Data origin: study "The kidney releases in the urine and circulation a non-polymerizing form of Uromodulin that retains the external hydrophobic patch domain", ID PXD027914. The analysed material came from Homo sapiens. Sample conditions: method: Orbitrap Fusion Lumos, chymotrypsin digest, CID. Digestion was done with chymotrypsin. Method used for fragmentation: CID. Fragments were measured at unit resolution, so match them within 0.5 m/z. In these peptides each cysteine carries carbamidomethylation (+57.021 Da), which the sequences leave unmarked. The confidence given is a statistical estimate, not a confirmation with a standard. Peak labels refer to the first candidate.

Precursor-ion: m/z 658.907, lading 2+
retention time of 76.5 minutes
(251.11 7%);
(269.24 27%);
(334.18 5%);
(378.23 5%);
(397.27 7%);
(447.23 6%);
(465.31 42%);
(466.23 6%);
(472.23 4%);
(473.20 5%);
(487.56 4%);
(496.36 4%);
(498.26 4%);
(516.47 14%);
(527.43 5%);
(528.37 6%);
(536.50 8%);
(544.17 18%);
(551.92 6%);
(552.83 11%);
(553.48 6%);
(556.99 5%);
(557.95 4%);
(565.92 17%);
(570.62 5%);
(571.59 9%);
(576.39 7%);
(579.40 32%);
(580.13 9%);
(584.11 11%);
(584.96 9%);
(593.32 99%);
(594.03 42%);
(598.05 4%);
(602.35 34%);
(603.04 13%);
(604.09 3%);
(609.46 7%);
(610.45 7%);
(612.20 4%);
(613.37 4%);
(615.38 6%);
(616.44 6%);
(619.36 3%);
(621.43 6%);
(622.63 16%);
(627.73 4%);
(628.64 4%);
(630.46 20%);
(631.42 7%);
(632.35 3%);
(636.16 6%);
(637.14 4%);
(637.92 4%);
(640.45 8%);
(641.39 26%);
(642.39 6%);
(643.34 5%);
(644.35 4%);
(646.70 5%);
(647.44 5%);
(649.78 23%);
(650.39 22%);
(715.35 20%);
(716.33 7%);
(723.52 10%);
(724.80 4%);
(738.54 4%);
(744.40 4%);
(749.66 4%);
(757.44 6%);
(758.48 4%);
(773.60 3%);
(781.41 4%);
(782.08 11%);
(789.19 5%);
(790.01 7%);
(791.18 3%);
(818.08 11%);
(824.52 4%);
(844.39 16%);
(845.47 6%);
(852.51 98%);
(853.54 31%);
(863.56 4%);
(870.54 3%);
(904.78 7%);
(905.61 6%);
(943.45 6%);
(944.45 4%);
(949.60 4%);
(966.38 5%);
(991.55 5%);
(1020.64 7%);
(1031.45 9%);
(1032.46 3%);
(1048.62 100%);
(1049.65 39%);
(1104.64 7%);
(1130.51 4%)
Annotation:
| m/z | ion |
|---|---|
| 269.24 | y2 +HL |
| 465.31 | y4 +PV |
| 863.56 | y7 +RLE |
| 991.55 | y8 +Q |
| 1104.64 | y9 +L |
| 552.83 | y9^2+ |
| 723.52 | b6 |
| 852.51 | b7 +E |
| 949.60 | b8 +P |
| 1048.62 | b9 +V |
| 251.11 | y2-H2O |
| 447.23 | y4-H2O |
| 576.39 | y5-H2O |
| 1020.64 | a9 |
| 593.32 | b10^2+ or b5-NH3 |
| 649.78 | precursor-H2O^2+ |
| 466.23 | y4 M+1 |
| 853.54 | b7 M+1 |
| 1049.65 | b9 M+1 |
Putative IDs:
  VLLQRLEPVHL (prob. 0.99)
Modifications: none
Elemental formula: C61H105N17O15
Calculated mass: 1315.7976 Da
Matched intensity: 45%
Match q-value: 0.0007
Protein match: N-acetylmuramoyl-L-alanine amidase (PGLYRP2, Q96PD5)
Species: Homo sapiens
Measured neutral mass: 1315.799 Da
Order taken from the database: V1-L2, R5-L6, H10-L11